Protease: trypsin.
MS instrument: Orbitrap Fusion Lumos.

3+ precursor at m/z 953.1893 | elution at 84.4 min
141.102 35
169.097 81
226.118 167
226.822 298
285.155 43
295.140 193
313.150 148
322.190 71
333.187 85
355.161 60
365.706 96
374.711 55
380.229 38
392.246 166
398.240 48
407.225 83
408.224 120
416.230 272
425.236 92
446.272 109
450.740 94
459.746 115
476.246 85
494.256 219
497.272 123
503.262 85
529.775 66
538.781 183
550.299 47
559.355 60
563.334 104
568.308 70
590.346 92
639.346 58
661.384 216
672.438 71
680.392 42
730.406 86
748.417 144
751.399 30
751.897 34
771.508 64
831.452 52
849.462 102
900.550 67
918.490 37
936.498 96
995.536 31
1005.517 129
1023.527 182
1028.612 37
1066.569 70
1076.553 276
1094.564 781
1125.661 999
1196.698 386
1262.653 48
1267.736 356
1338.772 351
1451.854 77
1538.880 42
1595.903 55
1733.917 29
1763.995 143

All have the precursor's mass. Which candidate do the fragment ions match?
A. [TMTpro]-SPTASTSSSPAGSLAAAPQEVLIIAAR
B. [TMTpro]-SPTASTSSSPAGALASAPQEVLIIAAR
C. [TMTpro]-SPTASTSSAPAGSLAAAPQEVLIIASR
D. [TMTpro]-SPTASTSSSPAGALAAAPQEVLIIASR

Select C ([TMTpro]-SPTASTSSAPAGSLAAAPQEVLIIASR). A count of matched b and y ions gives 7 for A, 10 for B, 25 for C and 20 for D.

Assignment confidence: 0.99
Identified fragments: 333.187 = y3 | 446.272 = y4 | 559.355 = y5 | 672.438 = y6 | 771.508 = y7 | 900.550 = y8 | 1028.612 = y9 | 1125.661 = y10 | 563.334 = y10^2 | 1196.698 = y11 | 1267.736 = y12 | 1338.772 = y13 | 1451.854 = y14 | 1538.880 = y15 | 1595.903 = y16 | 1763.995 = y18 | 392.246 = b1 | 590.346 = b3 | 661.384 = b4 | 748.417 = b5 | 849.462 = b6 | 936.498 = b7 | 1023.527 = b8 | 1094.564 = b9 | 1262.653 = b11 | 730.406 = b5-H2O | 831.452 = b6-H2O | 918.490 = b7-H2O | 1005.517 = b8-H2O | 1076.553 = b9-H2O | 995.536 = a8 | 1066.569 = a9 | 141.102 = int. AP-CO | 169.097 = int. AP | 226.118 = int. PQ | 313.150 = int. PAGS | 355.161 = int. PQE | 497.272 = int. PAGSLA | 680.392 = int. PQEVLI